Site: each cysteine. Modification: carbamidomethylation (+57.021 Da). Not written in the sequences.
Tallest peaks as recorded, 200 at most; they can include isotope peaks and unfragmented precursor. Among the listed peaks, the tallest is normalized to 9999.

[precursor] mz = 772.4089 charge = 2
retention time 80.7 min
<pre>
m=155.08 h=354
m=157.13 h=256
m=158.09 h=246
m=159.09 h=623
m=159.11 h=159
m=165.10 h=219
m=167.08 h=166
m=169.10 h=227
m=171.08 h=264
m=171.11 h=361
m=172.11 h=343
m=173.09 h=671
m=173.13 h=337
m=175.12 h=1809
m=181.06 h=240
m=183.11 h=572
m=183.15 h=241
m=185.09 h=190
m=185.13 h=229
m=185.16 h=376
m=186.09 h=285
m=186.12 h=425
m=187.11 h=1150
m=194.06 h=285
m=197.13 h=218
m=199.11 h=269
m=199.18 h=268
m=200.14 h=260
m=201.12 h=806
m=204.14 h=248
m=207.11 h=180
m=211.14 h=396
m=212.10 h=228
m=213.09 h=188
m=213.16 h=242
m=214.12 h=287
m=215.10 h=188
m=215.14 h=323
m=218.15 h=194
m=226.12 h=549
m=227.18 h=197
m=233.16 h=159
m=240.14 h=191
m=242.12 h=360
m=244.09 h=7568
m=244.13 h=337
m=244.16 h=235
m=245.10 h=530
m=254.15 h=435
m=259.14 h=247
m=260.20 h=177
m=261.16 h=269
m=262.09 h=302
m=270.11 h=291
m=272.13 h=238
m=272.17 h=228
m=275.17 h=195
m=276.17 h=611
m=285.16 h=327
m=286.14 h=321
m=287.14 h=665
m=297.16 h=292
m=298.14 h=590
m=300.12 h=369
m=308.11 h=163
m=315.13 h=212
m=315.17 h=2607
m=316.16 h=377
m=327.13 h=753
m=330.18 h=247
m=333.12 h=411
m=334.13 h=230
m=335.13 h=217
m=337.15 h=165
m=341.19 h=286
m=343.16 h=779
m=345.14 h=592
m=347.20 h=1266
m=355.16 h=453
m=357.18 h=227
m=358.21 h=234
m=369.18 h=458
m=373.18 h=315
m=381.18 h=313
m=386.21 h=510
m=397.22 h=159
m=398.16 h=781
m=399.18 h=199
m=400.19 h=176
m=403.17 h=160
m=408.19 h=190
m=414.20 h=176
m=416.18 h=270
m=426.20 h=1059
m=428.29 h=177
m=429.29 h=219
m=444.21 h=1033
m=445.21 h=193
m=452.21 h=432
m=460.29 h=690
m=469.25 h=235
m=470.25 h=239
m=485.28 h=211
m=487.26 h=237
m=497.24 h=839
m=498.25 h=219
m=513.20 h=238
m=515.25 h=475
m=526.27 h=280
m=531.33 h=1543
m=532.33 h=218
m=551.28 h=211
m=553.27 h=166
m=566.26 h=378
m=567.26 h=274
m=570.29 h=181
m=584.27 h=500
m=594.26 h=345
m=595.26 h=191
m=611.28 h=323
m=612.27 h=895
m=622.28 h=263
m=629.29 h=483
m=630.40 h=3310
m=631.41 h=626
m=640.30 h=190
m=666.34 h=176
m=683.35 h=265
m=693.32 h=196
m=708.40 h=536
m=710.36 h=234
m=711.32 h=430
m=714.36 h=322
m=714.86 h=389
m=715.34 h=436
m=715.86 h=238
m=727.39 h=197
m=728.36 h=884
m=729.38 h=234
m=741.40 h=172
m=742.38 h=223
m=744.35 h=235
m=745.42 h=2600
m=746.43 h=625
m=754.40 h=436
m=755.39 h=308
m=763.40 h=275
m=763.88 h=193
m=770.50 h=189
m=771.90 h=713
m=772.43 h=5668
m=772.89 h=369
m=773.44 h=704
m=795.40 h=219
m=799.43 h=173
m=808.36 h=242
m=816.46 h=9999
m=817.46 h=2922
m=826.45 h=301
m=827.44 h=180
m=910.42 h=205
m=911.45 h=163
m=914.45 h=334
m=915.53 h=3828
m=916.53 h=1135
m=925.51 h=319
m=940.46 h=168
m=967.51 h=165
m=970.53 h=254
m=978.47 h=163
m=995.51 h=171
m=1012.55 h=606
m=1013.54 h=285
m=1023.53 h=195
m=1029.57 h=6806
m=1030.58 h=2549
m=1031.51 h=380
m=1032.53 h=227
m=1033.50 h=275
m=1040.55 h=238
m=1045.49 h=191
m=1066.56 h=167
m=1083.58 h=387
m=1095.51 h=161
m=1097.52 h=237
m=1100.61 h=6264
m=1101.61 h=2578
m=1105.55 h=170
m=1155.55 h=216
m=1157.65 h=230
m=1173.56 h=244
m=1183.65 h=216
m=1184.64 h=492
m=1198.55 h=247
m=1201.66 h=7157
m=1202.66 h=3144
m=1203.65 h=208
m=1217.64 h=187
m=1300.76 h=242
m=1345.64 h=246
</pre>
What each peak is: y8 816.46, b3 244.09, y12 1201.66, y10 1029.57, y11 1100.61, y9 915.53, y6 630.40, y12 isotope 1202.66, y8 isotope 817.46, a4 315.17, y7 745.42, y11 isotope 1101.61, y10 isotope 1030.58, y1 175.12, y5 531.33, y3 347.20, internal DV-CO 187.11, y9 isotope 916.53, b5-H2O 426.20, b5 444.21, b7-NH3 612.27, b8 728.36, b6-H2O 497.24, internal VT 201.12, b4 343.16, y4 460.29, internal TA 173.09, internal TAN 287.14, y7 isotope 746.43, y2 276.17, y10-NH3 1012.55, internal VT-H2O 183.11, b3 isotope 245.10, internal VTAN 386.21, y12-NH3 1184.64, b7 629.29, b6 515.25, internal NV-CO 186.12, y11-NH3 1083.58, internal VA 171.11, internal TA-H2O 155.08, internal VT-CO 173.13, internal ANV 285.16, b7-H2O 611.28, internal VAD 286.14, internal GDVT 373.18, internal NV 214.12, y10-NH3 isotope 1013.54, internal AN 186.09, precursor-H2O 2+ 763.40, internal AL-CO 157.13, y2-NH3 259.14, y3-NH3 330.18, y1-NH3 158.09, internal GDV 272.13, internal AL 185.13, internal ADVA 357.18, b6-H2O isotope 498.25, y5 isotope 532.33, y12-H2O 1183.65, y12 2nd isotope 1203.65, b5 isotope 445.21, internal DV 215.10, internal NVAD 400.19, y8-NH3 799.43
Match: AGDVTANVADVALATR
ID confidence: confident
Modified residues: none
Elemental formula: C64H110N20O24
Monoisotopic mass: 1542.8002 Da
Mass error: +2.0 ppm
Cleavages seen: 13 of 15
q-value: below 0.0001
From protein: UDP-glucose 4-epimerase (101741353, A0A8R2M623)
Residues: 315-330
Species: Bombyx mori
Precursor neutral mass: 1542.803 Da
Order not fixed by the main ion series: A1-D3

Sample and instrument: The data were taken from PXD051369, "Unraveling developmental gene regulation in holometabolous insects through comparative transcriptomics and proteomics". Species: Bombyx mori. Sample conditions: material: whole animal; time: pupa, day 3 post-pupation; stage: pupa. The protease here was trypsin. The measurements used Orbitrap Exploris 480 as the mass spectrometer and HCD for fragmentation.